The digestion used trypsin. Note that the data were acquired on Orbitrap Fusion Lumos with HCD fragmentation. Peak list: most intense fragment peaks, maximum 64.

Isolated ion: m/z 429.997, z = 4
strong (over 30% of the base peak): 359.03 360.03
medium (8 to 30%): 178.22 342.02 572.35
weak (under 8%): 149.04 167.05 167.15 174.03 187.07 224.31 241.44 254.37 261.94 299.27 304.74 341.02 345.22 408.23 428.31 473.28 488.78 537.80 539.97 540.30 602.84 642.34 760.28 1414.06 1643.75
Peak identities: 345.22 y3, 473.28 y4, 488.78 y8^2+, 539.97 y14^3+, 540.30 y14^3+ isotope, 572.35 y5, 602.84 y10^2+, 642.34 b6
Best match: VGDKIEVFEKVQVAR, probability 90%
Modified residues: none; Calculated mass: 1715.9570 Da; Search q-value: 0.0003; Neutral mass: 1715.959 Da; Order not shown by the fragments: G2-I5, F8-K10, V13-R15